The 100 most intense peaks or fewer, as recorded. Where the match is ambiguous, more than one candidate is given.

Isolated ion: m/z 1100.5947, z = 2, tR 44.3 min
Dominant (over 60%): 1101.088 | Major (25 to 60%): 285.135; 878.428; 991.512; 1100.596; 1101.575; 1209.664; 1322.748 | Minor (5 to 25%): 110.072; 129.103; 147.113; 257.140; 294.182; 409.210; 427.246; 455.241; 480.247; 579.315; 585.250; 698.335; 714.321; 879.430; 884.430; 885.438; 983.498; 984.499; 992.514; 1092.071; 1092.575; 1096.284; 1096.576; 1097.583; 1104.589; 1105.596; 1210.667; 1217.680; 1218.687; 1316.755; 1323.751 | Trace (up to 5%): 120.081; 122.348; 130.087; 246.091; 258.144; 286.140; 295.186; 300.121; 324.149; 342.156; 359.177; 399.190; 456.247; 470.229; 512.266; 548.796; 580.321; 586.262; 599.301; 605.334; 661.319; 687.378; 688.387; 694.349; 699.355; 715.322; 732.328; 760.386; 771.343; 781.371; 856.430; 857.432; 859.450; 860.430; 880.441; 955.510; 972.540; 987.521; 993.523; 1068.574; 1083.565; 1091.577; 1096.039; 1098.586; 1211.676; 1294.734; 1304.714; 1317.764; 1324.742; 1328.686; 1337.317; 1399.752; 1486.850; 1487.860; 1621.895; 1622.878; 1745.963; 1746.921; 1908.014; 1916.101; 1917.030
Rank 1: HFGIGSDGLVLILPSDVADFK
Probability: 99%
Modifications: none | Elemental formula: C102H158N24O30 | Calculated monoisotopic mass: 2199.1576 Da | Precursor error: +7.8 ppm | Intensity explained: 82% | Taxon: Methanococcus maripaludis | Observed mass: 2199.175 Da
Interpreted peaks:
p^2 isotope	1101.09
y8	878.43
p^2	1100.60
y9	991.51
b2	285.14
b13	1322.75
b12	1209.66
y8 isotope	879.43
b13 isotope	1323.75
y2	294.18
b11	1096.58
b10	983.50
b12 isotope	1210.67
y9 isotope	992.51
y11	1217.68
a2	257.14
b7	714.32
b9	884.43
internal-PSDVAD	585.25
y1-H2O	129.10
b4	455.24
y10	1104.59
b11 isotope	1097.58
b10 isotope	984.50
y5	579.32
y11 isotope	1218.69
Imm-H	110.07
p-NH3^2	1092.07
y3	409.21
y4	480.25
p-NH3^2 isotope	1092.58
y1	147.11
y10 isotope	1105.60
y12	1316.76
b9 isotope	885.44
a4	427.25
p-H2O^2	1091.58
b3	342.16
internal-DGL	286.14
b7 isotope	715.32
a9	856.43
y14 isotope	1487.86
y14	1486.85
b5	512.27
y12 isotope	1317.76
Imm-F	120.08
b12 2nd isotope	1211.68
y7	781.37
b8	771.34
a9 isotope	857.43
internal-IGS	258.14
internal-PSD	300.12
b6	599.30
y6	694.35
b3-H2O	324.15
y5 isotope	580.32
internal-PSDV	399.19
y1-NH3	130.09
y2 isotope	295.19
b11^2	548.80
y9 2nd isotope	993.52
b11 2nd isotope	1098.59
b4 isotope	456.25
internal-PSDVA	470.23
b12^2	605.33
Likely also present: NMITGASQADAAVLVVNVDDAK (2+, m/z 1101.55): b2 246.09, b3 359.18, y6 661.32, y7 760.39, y8 859.45, y9 972.54, y14 1399.75

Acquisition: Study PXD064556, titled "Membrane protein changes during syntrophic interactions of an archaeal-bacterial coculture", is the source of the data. The study covers Nitratidesulfovibrio vulgaris str. Hildenborough and Methanococcus maripaludis S2. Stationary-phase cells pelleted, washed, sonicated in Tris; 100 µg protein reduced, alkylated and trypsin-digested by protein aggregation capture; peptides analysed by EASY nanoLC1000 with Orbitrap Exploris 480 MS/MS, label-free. Experimental condition: treatment: monoculture; material: whole cells; medium: CCMA medium, anaerobic, 37 °C; time: stationary phase. Proteins were proteolysed with trypsin. Mass spectrometer: Orbitrap Exploris 480. Fragmentation method: HCD.